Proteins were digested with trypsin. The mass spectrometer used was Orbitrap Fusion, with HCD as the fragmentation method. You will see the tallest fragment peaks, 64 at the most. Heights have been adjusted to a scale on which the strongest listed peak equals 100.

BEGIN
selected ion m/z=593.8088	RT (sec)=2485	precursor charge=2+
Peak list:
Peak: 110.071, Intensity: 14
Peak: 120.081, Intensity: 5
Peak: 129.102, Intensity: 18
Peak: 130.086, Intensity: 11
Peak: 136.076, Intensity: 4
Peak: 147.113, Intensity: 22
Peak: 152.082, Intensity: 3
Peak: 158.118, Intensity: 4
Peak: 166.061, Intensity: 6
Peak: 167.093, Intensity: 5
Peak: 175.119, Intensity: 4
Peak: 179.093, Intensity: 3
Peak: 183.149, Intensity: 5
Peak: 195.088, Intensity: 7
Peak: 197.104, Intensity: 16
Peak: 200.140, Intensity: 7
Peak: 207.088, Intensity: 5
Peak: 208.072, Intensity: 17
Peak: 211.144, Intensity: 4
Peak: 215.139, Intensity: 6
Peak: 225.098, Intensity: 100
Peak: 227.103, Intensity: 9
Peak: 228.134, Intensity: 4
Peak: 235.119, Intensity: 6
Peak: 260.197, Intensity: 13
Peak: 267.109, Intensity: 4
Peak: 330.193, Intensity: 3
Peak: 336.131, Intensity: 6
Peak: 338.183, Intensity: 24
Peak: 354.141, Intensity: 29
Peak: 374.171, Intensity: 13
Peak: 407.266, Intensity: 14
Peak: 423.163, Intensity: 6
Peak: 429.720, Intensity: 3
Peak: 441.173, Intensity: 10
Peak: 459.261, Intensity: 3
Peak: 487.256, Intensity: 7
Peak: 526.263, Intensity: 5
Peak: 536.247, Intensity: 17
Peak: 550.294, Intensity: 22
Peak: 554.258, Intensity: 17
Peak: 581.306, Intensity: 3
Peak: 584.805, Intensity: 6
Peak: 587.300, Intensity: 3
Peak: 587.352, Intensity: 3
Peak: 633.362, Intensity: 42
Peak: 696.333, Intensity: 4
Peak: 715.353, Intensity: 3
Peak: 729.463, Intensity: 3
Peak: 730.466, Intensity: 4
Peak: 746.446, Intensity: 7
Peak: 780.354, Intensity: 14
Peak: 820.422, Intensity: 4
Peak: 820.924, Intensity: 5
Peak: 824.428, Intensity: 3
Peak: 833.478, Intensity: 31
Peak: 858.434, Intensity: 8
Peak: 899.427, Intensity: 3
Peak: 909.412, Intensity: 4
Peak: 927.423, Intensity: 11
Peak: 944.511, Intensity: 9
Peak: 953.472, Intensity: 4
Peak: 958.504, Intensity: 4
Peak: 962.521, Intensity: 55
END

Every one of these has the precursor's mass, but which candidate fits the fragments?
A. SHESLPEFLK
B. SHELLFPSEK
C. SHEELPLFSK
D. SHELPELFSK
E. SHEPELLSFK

Choice A (SHESLPEFLK).

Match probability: 0.99
Matched peaks:
147.11 y1
260.20 y2
407.27 y3
633.36 y5
746.45 y6
833.48 y7
962.52 y8
550.29 y9++
225.10 b2
354.14 b3
441.17 b4
554.26 b5
780.35 b7
927.42 b8
129.10 y1-H2O
130.09 y1-NH3
944.51 y8-H2O
207.09 b2-H2O
336.13 b3-H2O
423.16 b4-H2O
536.25 b5-H2O
909.41 b8-H2O
197.10 a2
526.26 a5
899.43 a8
584.81 p-H2O++
183.15 int. LP-CO
211.14 int. LP
227.10 int. PE
267.11 int. HE
374.17 int. PEF
487.26 int. LPEF
110.07 Imm-H
120.08 Imm-F